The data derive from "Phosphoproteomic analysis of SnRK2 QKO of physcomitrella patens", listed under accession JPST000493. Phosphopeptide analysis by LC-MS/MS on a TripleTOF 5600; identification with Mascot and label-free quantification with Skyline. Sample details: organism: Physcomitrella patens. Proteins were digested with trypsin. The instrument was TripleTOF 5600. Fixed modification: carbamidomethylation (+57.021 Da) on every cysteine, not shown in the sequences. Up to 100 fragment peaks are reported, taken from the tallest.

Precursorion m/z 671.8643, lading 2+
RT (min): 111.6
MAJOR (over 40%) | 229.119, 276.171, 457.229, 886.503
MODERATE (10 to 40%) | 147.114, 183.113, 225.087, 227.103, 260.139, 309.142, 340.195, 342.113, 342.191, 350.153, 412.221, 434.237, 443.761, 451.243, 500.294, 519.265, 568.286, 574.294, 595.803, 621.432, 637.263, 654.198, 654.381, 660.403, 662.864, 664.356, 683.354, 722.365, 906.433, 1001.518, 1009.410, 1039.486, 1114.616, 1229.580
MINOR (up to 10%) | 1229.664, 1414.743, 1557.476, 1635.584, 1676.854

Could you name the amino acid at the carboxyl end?
Lysine, symbol K.

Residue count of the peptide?
Number of residues: 11.

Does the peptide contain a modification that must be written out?
Negative.

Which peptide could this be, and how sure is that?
{"LDLDPELITWK": 0.99}

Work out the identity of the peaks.
m/z 886.503: y7
m/z 229.119: b2
m/z 457.229: b4
m/z 1001.518: y8
m/z 1114.616: y9
m/z 227.103: internal-PE
m/z 662.864: p-H2O^2
m/z 147.114: y1
m/z 434.237: y3
m/z 443.761: y7^2
m/z 660.403: y5
m/z 1229.664: y10

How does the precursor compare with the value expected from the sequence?
The calculated m/z comes out at 671.8663, for an error of -3.0 ppm.